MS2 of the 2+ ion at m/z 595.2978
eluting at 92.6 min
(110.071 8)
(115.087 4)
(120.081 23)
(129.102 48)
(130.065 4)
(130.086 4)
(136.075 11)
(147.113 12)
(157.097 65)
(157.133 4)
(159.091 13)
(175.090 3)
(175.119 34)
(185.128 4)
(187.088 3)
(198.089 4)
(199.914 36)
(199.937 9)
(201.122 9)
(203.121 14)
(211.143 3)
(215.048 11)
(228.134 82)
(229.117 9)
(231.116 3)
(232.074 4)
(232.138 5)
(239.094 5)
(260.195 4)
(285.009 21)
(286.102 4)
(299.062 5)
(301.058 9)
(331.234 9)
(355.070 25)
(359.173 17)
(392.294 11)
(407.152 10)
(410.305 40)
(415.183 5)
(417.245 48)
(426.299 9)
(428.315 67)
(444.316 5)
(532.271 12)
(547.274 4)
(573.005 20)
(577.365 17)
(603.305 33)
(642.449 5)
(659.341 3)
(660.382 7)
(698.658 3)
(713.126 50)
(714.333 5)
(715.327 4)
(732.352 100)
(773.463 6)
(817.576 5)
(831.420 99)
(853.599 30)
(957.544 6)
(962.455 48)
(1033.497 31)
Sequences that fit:
* (+43.01)-LAMVEADLER, probability 90%
Precursor mass error: +0.1 ppm
Protein match: Uncharacterized protein LOC408583 isoform X3 (LOC408583, A0A7M7MWN8)
Species: Apis mellifera
Neutral mass: 1188.581 Da
Peak annotations: 129.102 a(1); 157.097 b(1); 175.119 y(1); 201.122 int VE-CO; 203.121 int MV-CO; 228.134 b(2); 229.117 int VE; 231.116 int MV; 359.173 b(3); 415.183 int VEAD; 417.245 y(3); 532.271 y(4); 603.305 y(5); 715.327 y(6)-NH3; 732.352 y(6); 831.420 y(7); 962.455 y(8); 1033.497 y(9)

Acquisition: Source organism: Apis mellifera. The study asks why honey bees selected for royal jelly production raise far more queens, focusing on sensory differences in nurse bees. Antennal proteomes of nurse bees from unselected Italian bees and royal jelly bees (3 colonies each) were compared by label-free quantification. Digestion protease: trypsin. The instrument used was Q Exactive.